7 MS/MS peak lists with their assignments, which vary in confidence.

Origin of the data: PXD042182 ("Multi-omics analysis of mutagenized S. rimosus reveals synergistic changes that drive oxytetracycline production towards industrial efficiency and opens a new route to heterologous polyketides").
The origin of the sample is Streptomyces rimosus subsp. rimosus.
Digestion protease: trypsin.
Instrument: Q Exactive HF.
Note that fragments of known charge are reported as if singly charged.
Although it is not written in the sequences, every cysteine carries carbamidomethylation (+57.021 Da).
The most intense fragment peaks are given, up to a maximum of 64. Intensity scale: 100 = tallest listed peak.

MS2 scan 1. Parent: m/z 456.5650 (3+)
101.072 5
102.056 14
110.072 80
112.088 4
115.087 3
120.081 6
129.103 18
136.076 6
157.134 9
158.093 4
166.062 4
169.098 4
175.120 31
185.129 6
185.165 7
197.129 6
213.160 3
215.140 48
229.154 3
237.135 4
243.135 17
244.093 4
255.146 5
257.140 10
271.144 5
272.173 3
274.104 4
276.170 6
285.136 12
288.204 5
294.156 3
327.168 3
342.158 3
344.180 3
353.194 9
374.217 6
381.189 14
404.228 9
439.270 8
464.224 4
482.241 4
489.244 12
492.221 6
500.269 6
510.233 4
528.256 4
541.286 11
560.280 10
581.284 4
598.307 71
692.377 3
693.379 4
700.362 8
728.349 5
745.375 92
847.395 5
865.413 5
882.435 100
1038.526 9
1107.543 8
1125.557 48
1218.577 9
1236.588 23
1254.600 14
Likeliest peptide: LESGVHFGHQTR, 99%
Peak annotations:
imm Q 101.07
imm E 102.06
imm H 110.07
imm R-17 112.09
imm F 120.08
y1-17 158.09
y1 175.12
a2 215.14
VH internal 237.14
b2 243.14
HF-28 internal 257.14
y4^2 271.14
ESG internal 274.10
y2 276.17
HF internal 285.14
GVH internal 294.16
HFG internal 342.16
SGVH internal 381.19
y3 404.23
y4 541.29
y5-17 581.28
y5 598.31
y6-17 728.35
y6 745.38
y7-17 865.41
y7 882.44
y9 1038.53
y10-18 1107.54
y10 1125.56
y11-18 1236.59
y11 1254.60

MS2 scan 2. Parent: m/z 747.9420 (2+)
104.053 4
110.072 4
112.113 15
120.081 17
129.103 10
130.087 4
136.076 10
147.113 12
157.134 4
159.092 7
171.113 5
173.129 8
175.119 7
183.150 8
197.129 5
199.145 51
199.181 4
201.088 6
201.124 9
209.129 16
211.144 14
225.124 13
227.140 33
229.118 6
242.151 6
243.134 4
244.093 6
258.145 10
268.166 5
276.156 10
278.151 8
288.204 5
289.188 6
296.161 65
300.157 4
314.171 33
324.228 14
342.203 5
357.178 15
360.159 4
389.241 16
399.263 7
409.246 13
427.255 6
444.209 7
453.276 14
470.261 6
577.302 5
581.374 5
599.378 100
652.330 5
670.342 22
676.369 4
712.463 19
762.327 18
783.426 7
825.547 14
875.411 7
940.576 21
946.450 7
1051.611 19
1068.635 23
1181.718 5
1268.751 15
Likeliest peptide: (+26)-ISSIQDLLPLLEK, 90%
Peak annotations:
a1 112.11
y1-18 129.10
y1-17 130.09
y1 147.11
SI-28 internal 173.13
LP-28 internal 183.15
a2 199.15
SI internal 201.12
b2-18 209.13
LP internal 211.14
LE-18 internal 225.12
b2 227.14
DL internal 229.12
IQ internal 242.15
LE internal 243.13
QD internal 244.09
y2-18 258.15
y2 276.16
b3-18 296.16
b3 314.17
LLP internal 324.23
DLL internal 342.20
IQD internal 357.18
y3 389.24
a4 399.26
b4-18 409.25
b4 427.26
SIQD internal 444.21
IQDL internal 470.26
y5-18 581.37
y5 599.38
b6-18 652.33
b6 670.34
y6 712.46
b7 783.43
y7 825.55
y8 940.58
y9-17 1051.61
y9 1068.64
y10 1181.72
y11 1268.75

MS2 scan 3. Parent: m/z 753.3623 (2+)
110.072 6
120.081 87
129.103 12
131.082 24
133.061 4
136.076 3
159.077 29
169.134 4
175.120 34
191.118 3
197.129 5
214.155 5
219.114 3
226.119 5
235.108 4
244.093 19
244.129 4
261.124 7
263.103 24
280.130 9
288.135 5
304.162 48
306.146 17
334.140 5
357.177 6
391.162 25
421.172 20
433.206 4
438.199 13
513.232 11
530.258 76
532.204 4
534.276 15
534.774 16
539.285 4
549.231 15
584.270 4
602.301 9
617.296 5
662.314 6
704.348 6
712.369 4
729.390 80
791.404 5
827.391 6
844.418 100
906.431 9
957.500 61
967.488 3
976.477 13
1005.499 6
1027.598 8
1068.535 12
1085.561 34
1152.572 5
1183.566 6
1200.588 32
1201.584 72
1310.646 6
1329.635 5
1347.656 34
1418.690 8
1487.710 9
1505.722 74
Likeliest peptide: SAFDQIDKAPEER, 99%
Peak annotations:
imm F 120.08
a2 131.08
b2 159.08
y1 175.12
AF-28 internal 191.12
AF internal 219.11
FD-28 internal 235.11
DQ internal 244.09
DK internal 244.13
FD internal 263.10
b3-18 288.14
y2 304.16
b3 306.15
AFD internal 334.14
DQI internal 357.18
FDQ internal 391.16
b4 421.17
y3 433.21
y4-17 513.23
y4 530.26
b5-17 532.20
y9-18^2 534.28
y9-17^2 534.77
b5 549.23
y5-17 584.27
b6 662.31
y6-17 712.37
y6 729.39
y7-17 827.39
y7 844.42
y8 957.50
b9 976.48
y9-17 1068.54
y9 1085.56
y10-17 1183.57
y10 1200.59
y11-18 1329.64
y11 1347.66
y12 1418.69
precursor 1505.72

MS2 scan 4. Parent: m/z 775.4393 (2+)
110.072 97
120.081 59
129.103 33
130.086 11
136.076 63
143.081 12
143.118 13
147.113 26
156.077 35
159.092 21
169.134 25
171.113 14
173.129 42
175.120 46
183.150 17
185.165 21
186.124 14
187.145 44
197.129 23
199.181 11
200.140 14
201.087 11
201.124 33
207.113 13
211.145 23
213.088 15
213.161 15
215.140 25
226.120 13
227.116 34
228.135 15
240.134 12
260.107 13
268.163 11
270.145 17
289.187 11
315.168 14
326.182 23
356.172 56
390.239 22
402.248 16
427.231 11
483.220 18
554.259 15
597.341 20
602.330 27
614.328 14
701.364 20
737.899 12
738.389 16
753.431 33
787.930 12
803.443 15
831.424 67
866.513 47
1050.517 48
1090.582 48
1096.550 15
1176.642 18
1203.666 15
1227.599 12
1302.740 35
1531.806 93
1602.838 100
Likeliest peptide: GSLGANAILGVSLAVAH, 90%
Peak annotations:
imm H 110.07
y1 156.08
y2 227.12
b3-18 240.13
b4 315.17
y3 326.18
b6-17 483.22
b7-17 554.26
y6 597.34
y8 753.43
y9 866.51

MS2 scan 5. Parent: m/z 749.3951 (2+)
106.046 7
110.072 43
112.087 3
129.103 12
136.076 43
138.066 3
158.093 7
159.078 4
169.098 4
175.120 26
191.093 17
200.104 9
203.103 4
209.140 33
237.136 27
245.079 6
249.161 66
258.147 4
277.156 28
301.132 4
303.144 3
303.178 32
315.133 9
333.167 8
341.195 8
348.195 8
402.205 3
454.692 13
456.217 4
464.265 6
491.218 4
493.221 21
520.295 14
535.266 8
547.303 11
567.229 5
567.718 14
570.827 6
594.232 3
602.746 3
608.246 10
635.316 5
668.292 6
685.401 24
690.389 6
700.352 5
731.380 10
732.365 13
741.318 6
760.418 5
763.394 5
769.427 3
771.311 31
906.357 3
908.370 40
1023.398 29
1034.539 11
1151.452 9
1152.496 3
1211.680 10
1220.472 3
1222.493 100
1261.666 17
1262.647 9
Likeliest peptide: HVNIGTIGHIDHGK, 45%
Peak annotations:
imm H 110.07
y1-18 129.10
a2 209.14
b2 237.14
b3-18 333.17
y3 341.20
y4 456.22
b4 464.27
y7 763.39
y10 1034.54
y12 1261.67

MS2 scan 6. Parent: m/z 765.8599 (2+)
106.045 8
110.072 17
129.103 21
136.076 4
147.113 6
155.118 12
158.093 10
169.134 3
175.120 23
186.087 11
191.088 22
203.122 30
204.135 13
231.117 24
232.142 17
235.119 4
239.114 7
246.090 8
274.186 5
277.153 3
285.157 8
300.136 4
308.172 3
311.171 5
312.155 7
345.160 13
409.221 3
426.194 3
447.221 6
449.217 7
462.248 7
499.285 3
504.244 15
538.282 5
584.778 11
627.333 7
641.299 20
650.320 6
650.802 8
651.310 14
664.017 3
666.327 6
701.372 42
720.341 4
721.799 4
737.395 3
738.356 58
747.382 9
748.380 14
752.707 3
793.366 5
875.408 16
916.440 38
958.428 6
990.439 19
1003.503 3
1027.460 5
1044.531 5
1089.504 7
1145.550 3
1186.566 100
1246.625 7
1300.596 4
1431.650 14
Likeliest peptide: VMNPVDHPHGGGEGK, 99%
Peak annotations:
imm H 110.07
y1-18 129.10
y1 147.11
a2 203.12
y2 204.14
b2 231.12
HP internal 235.12
MN internal 246.09
NPV internal 311.17
PVD internal 312.16
b3 345.16
y5 447.22
PVDH internal 449.22
y6 504.24
y12-18^2 584.78
y7 641.30
y13^2 650.80
y8-18 720.34
y8 738.36
b7 793.37
y9 875.41
y10 990.44
y11 1089.50
y12 1186.57
y13 1300.60
y14 1431.65

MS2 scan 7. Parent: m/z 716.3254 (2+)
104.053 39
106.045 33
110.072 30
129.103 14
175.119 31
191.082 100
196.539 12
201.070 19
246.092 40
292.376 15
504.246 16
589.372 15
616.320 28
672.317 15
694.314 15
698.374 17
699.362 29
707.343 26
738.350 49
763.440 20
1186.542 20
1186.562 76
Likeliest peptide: MNPVDHPHGGGEGK, 60%
Peak annotations:
imm M 104.05
imm H 110.07
y1-18 129.10
b2 246.09
y6 504.25
y8 738.35
y12 1186.56